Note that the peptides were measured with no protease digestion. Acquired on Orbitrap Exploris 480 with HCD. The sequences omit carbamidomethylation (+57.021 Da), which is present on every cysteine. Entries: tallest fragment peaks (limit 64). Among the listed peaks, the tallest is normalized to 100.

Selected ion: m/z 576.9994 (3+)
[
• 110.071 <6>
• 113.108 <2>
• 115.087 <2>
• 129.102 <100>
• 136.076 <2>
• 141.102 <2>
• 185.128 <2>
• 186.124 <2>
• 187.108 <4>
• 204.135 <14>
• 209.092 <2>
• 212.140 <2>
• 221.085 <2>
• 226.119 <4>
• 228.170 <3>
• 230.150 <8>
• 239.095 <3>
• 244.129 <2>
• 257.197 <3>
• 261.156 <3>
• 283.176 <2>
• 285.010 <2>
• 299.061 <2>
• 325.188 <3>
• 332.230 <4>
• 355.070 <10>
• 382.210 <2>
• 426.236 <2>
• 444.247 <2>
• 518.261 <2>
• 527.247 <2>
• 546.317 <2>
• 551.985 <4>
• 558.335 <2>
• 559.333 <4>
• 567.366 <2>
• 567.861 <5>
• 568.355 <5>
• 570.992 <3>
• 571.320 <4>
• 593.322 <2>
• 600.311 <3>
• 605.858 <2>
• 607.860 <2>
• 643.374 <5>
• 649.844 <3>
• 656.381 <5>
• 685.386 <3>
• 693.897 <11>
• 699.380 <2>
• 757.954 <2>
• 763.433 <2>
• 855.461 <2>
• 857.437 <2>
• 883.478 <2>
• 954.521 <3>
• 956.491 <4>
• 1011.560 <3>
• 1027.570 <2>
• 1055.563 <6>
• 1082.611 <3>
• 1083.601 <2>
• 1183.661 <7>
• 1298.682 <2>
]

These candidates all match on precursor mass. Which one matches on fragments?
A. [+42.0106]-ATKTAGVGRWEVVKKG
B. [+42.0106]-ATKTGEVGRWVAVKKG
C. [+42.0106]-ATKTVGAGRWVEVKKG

A; [+42.0106]-ATKTAGVGRWEVVKKG. Count of matched b and y ions: 12 for A, 10 for B and 10 for C.

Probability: 0.99
Assigned peaks:
204.135,y2
693.897,y13^2
643.374,y12^2
187.108,a2
571.320,precursor-NH3^3
332.230,y3
600.311,b11^2
570.992,precursor-H2O^3
325.188,b3-H2O
649.844,b12^2
685.386,y13-NH3^2
757.954,y14^2
607.860,y11^2
186.124,y2-H2O
444.247,b4
763.433,b14^2
699.380,b13^2
1298.682,b12
426.236,b4-H2O